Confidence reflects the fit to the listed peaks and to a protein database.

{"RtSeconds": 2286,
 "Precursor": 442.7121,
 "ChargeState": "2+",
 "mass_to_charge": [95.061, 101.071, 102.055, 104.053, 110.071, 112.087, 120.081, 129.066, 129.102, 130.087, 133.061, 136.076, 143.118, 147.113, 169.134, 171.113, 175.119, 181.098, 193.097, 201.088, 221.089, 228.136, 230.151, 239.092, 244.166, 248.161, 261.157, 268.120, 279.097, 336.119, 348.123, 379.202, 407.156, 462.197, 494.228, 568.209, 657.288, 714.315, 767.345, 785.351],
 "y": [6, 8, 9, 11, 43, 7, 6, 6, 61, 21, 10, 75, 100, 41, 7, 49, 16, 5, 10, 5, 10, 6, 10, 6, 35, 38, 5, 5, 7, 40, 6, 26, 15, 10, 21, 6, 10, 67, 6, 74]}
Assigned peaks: 147.11 -> y1+ +K, 248.16 -> y2+ +T, 379.20 -> y3+ +M, 494.23 -> y4+ +D, 657.29 -> y5+ +Y, 714.32 -> y6+ +G, 785.35 -> y7+ +A, 171.11 -> b2+ +VA, 228.14 -> b3+ +G, 129.10 -> y1-H2O+, 130.09 -> y1-NH3+, 230.15 -> y2-H2O+, 767.35 -> y7-H2O+, 143.12 -> a2+, 101.07 -> internal-AG-CO, 129.07 -> internal-AG, 279.10 -> internal-YD, 336.12 -> internal-GYD, 348.12 -> internal-DMT, 407.16 -> internal-AGYD, 104.05 -> Imm-M, 136.08 -> Imm-Y
Interpretation: VAGYDMTK (99%)
Mods: none
Elemental formula: C38H61N9O13S
Theoretical neutral mass: 883.4110 Da
Matched intensity: 78%
Bonds covered: 7 of 7
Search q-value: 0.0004

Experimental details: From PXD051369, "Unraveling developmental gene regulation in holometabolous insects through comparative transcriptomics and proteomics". In terms of species, the sample is from Bombyx mori. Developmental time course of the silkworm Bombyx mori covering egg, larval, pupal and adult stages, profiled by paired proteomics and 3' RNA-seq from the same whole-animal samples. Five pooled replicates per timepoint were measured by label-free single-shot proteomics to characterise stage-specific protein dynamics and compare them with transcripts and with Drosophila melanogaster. The sample: material: whole animal; time: egg, freshly laid (white); stage: egg. The sample was digested using trypsin. The measurements used Orbitrap Exploris 480 as the mass spectrometer and HCD for fragmentation.